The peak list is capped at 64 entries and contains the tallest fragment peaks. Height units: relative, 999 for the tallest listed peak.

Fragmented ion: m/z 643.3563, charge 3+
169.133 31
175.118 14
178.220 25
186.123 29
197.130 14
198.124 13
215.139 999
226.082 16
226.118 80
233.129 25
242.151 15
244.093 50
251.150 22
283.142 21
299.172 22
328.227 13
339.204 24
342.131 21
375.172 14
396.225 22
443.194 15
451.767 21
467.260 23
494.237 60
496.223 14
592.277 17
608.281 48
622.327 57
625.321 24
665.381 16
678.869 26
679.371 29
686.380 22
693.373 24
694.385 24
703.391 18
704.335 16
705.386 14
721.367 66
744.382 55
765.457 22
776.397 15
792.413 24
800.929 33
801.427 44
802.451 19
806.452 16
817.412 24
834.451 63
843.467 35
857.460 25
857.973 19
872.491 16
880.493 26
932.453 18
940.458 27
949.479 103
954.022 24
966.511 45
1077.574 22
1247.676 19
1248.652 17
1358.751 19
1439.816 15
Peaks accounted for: y2 +PV (215.139), y3 +I (328.227), b2 +NE (244.093), b4 +LH (494.237), b5 +N (608.281), b6 +L (721.367), b7 +L (834.451), b8 +D (949.479), b9 +K (1077.574), b14^2+ (800.929), y2-18 (197.130), b2-18 (226.082), b6-17 (704.335), b8-17 (932.453), b14-17^2+ (792.413), a6 (693.373), a7 (806.452), internal PQ-28 (198.124), internal PQ (226.118), internal QL (242.151), internal LH (251.150), internal LQG (299.172), internal PQL (339.204), internal QGIP (396.225), internal PQLQ (467.260), b14^2+ isotope (801.427)
Candidate: NELHNLLDKPQLQGIPV, 99%
PTMs: none
Precursor mass error: -2.9 ppm
Bond coverage: 9 of 16
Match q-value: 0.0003
Measured neutral mass: 1927.047 Da
Peptide ends: one end was not made by the enzyme
Order taken from the database: N1-E2, L3-H4, P10-G14, P16-V17

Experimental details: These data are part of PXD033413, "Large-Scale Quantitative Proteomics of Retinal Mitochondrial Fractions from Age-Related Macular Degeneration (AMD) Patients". The biological source of the sample is Homo sapiens. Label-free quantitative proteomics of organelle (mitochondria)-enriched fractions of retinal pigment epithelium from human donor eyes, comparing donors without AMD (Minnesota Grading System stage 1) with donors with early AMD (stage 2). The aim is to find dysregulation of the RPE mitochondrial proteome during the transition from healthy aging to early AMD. The sample: material: retinal pigment epithelium, organelle-enriched fraction; clinical group: early AMD (Minnesota Grading System stage 2). Protein cleavage by trypsin. The instrument was Orbitrap Fusion Lumos.